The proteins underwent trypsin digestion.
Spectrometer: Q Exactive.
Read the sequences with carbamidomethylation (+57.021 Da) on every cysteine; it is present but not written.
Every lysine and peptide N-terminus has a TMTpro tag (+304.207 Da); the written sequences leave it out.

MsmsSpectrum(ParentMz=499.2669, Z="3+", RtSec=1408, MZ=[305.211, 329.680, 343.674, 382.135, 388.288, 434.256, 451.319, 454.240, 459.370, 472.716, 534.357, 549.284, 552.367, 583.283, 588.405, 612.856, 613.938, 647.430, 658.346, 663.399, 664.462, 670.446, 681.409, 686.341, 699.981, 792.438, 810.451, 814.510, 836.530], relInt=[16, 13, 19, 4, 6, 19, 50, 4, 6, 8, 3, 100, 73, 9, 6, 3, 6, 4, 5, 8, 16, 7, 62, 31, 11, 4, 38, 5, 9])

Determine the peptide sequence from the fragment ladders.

Converting the precursor at m/z 499.2669 (3+) to neutral mass gives 1494.779 Da.

y ions: C-terminus first, starting mass water plus a proton (19.018):
y1 451.319: +432.301 = K(+304.21)
y2 552.367: +101.048 = T
y3 681.409: +129.042 = E
y4 810.451: +129.042 = E
MH+ - last y ion: 685.34 = residues not identified by this step

b series (read from the N-terminus; start 1.007, a proton):
b1 434.256: +433.249 = E with the terminal +304.21
b2 549.284: +115.028 = D
b3 686.341: +137.057 = H

Matched to EDHEETK, 1494.781 Da calc.

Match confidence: high, 99%
Interpreted peaks: y(1) 451.319, y(2) 552.367, y(3) 681.409, y(4) 810.451, b(1) 434.256, b(2) 549.284, b(3) 686.341, b(3) 2+ 343.674, b(5) 2+ 472.716, y(2)-H2O 534.357, y(3)-H2O 663.399, y(4)-H2O 792.438, a(3) 658.346, DHE internal 382.135